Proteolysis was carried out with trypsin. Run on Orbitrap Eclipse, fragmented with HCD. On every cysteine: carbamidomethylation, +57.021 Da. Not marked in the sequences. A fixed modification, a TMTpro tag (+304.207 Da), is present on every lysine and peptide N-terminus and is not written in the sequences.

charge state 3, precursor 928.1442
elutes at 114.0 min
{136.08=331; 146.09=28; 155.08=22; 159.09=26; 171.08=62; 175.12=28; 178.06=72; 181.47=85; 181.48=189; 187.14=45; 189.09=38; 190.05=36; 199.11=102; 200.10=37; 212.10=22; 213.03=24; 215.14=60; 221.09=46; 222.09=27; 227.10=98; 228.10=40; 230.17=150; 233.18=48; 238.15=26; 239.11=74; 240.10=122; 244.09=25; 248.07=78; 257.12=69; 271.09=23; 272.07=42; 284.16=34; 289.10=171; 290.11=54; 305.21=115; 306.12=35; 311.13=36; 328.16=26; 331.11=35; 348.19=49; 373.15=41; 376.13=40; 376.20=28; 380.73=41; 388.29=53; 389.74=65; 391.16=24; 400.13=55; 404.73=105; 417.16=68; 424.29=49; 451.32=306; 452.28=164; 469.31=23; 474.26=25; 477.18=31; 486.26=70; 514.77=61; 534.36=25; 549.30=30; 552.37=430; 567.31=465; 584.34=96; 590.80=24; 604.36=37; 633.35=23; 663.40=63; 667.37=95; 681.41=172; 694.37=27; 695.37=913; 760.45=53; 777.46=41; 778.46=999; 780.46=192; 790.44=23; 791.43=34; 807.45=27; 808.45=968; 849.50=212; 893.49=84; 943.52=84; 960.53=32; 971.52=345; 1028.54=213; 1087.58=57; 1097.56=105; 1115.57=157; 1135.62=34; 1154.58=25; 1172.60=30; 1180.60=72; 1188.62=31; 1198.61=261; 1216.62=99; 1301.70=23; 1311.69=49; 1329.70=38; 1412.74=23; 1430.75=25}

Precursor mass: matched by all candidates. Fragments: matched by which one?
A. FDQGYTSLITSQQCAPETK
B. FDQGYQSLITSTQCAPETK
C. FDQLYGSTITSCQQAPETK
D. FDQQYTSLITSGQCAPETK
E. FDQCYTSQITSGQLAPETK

Chosen: C (FDQLYGSTITSCQQAPETK). Series b and y, matched ions: 12 for A, 9 for B, 16 for C, 9 for D and 9 for E.

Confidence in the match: 99%
Peak assignments: 451.32: y1, 552.37: y2, 681.41: y3, 778.46: y4, 389.74: y4++, 849.50: y5, 452.28: b1, 567.31: b2, 695.37: b3, 808.45: b4, 971.52: b5, 1028.54: b6, 1115.57: b7, 1216.62: b8, 1329.70: b9, 1430.75: b10, 534.36: y2-H2O, 663.40: y3-H2O, 760.45: y4-H2O, 380.73: y4-H2O++, 960.53: y6-NH3, 549.30: b2-H2O, 790.44: b4-H2O, 791.43: b4-NH3, 1097.56: b7-H2O, 1198.61: b8-H2O, 1311.69: b9-H2O, 1412.74: b10-H2O, 424.29: a1, 667.37: a3, 780.46: a4, 943.52: a5, 1087.58: a7, 1188.62: a8, 1301.70: a9, 171.08: int. ST-H2O, 187.14: int. TI-CO, 189.09: int. ST, 199.11: int. PE-CO, 200.10: int. QA, 215.14: int. TI, 221.09: int. YG, 227.10: int. PE, 244.09: int. DQ, 248.07: int. SC, 257.12: int. QQ, 289.10: int. CQ, 328.16: int. QQA, 376.13: int. SCQ, 417.16: int. CQQ, 477.18: int. TSCQ, 136.08: imm(Y), 305.21: cleaved tag